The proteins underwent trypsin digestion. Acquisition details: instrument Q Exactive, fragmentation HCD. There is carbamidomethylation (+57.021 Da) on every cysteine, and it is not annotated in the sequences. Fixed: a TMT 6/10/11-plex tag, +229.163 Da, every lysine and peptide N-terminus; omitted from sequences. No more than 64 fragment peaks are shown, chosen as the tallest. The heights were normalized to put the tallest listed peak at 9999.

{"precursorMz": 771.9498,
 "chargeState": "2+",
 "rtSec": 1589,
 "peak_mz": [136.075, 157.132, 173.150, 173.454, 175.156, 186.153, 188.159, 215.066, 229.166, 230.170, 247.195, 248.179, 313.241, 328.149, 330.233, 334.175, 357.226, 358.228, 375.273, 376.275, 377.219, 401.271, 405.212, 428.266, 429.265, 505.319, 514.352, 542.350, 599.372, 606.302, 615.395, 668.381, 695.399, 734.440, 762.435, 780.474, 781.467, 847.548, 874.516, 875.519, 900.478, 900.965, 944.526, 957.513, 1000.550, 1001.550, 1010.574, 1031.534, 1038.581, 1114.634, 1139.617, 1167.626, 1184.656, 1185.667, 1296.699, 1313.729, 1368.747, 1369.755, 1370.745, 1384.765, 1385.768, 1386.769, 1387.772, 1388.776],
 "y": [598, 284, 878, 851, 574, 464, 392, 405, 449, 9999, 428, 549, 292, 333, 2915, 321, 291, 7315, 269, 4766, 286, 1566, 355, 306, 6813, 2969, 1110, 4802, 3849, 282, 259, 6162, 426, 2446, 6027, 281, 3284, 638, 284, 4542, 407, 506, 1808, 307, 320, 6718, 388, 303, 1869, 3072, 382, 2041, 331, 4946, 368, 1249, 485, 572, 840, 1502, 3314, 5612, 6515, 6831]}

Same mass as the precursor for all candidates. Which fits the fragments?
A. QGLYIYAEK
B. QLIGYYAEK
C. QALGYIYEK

The answer is QALGYIYEK, option C. A count of matched b and y ions gives 6 for A, 6 for B and 16 for C.

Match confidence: near certain
Matched peaks:
136.08: Imm-Y
230.17: tag ion
330.23: a1
334.18: int(LGY)
358.23: b1
376.28: y1
401.27: a2
405.21: int(ALGY)
429.27: b2
505.32: y2
514.35: a3
542.35: b3
599.37: b4
668.38: y3
734.44: a5
762.44: b5
781.47: y4
875.52: b6
944.53: y5
1001.55: y6
1038.58: b7
1114.63: y7
1167.63: b8
1185.67: y8